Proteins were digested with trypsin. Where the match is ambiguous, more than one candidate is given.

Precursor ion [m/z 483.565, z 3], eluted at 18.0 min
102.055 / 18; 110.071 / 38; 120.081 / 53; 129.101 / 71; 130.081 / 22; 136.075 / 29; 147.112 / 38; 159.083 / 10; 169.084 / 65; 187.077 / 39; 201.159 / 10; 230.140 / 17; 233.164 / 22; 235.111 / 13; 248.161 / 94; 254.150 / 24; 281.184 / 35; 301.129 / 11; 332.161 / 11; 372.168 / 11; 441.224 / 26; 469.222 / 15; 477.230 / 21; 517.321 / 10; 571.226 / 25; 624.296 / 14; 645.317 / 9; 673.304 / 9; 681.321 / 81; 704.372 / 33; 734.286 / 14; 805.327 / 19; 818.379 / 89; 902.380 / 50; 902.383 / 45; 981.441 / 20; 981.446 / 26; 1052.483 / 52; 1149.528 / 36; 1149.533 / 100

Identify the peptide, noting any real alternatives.
EGIPAYHGFGGN[+0.9840]TK (prob. 95%)

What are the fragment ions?
| m/z | ion |
|---|---|
| 102.055 | a1 |
| 110.071 | imm H |
| 120.081 | imm F |
| 129.101 | y1-H2O |
| 136.075 | imm Y |
| 147.112 | y1 |
| 248.161 | y2 |
| 301.129 | YH internal |
| 332.161 | y7-H2O++ |
| 372.168 | AYH internal |
| 469.222 | PAYH internal |
| 477.230 | y5 |
| 624.296 | y6 |
| 681.321 | y7 |
| 818.379 | y8 |
| 981.441 | y9 |
| 1052.483 | y10 |
| 1149.533 | y11 |

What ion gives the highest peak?
The peak at m/z 1149.533 comes from y11, that is, the last 11 residues (PAYHGFGGNTK), charge 1+.

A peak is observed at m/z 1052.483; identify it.
The ion at m/z 1052.483 is y10, corresponding to the last 10 residues (AYHGFGGNTK), charge 1+.